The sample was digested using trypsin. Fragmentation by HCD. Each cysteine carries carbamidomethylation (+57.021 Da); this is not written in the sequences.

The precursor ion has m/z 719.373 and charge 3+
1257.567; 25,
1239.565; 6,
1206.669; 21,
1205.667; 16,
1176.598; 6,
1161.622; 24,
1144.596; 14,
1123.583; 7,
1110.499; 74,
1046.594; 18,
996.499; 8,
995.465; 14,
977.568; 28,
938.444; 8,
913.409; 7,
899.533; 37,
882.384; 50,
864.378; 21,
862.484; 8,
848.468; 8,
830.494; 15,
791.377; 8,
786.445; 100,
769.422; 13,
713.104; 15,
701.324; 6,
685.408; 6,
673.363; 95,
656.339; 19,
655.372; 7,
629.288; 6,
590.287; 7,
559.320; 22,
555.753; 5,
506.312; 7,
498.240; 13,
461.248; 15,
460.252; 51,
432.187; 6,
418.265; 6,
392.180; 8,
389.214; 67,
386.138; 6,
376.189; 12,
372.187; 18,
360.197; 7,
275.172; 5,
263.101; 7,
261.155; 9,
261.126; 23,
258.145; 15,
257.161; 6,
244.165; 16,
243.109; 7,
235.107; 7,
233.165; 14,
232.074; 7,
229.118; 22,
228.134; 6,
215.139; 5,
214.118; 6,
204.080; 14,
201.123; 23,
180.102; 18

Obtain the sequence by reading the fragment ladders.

Taking the precursor at m/z 719.373 with its charge of 3+, we get a neutral mass of 2155.097 Da.

y ladder, starting at 19.018 for water plus a proton, read from the C-terminus:
y2 275.172: +256.154 = possibly K + Q
y3 389.214: +114.042 = N
y4 460.252: +71.038 = A
y5 559.320: +99.068 = V
y6 673.363: +114.043 = N
y7 786.445: +113.082 = L/I
y8 899.533: +113.088 = L/I
y9 1046.594: +147.061 = F
y10 1161.622: +115.028 = D
What remains between the final y ion and the whole peptide (MH+)? 994.48 = a gap, left open

Beginning at a proton (1.007), read the b ions from the N-terminus:
b2 261.126: +260.119 = possibly L/I + M(+15.99), or P + Y
b3 360.197: +99.071 = V
b4 461.248: +101.051 = T
b5 590.287: +129.039 = E
b7 882.384: +292.097 = possibly E + Y
b8 995.465: +113.081 = L/I
b9 1110.499: +115.034 = D
b10 1257.567: +147.068 = F

Sequence with mass gaps: [260.119 Da]VTE[292.097 Da]LDFLLNVAN[256.154 Da]. Each L may be isoleucine.

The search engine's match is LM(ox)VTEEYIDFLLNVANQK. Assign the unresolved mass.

260.119 Da is LM(ox), whose residues add up to 260.119.
292.097 Da is EY, whose residues add up to 292.106.
256.154 Da is QK, whose residues add up to 256.154.
The peptide's calculated mass is 2155.087 Da.

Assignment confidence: almost certain
Peaks accounted for: 786.45 (y7), 673.36 (y6), 1110.50 (b9), 389.21 (y3), 460.25 (y4), 882.38 (b7), 899.53 (y8), 1257.57 (b10), 1161.62 (y10), 261.13 (b2), 201.12 (internal-VT), 229.12 (internal-ID), 559.32 (y5), 864.38 (b7-H2O), 656.34 (y6-NH3), 372.19 (y3-NH3), 1046.59 (y9), 461.25 (b4), 258.15 (y2-NH3), 995.47 (b8), 1144.60 (y10-NH3), 769.42 (y7-NH3), 376.19 (internal-IDF), 392.18 (internal-YID), 360.20 (b3), 263.10 (internal-DF), 243.11 (internal-NQ), 235.11 (internal-DF-CO), 590.29 (b5), 228.13 (internal-LN), 214.12 (internal-NV), 1239.57 (b10-H2O), 257.16 (y2-H2O), 701.32 (b6-H2O), 275.17 (y2)